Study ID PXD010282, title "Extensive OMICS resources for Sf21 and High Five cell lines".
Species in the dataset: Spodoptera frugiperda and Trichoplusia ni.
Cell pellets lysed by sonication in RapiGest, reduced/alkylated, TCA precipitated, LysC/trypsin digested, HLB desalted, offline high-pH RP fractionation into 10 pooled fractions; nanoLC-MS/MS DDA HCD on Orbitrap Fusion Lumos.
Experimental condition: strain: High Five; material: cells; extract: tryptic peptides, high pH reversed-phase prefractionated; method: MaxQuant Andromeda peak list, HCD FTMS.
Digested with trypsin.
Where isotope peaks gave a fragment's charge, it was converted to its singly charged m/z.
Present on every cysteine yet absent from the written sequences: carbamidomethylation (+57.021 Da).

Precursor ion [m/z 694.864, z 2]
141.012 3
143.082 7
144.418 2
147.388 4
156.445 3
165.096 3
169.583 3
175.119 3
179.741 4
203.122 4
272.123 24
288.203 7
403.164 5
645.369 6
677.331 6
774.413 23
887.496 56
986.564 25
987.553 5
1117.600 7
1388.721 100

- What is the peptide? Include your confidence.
  1. AAEMVLENVERK 99%

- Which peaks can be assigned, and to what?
  b2 143.082, b3 272.123, b4 403.164, y5 645.369, y6 774.413, y7 887.496, y8 986.564, y9 1117.600, precursor 1388.721

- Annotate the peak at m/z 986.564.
  You are looking at y8 at m/z 986.564, which corresponds to the last 8 residues (VLENVERK), charge 1+.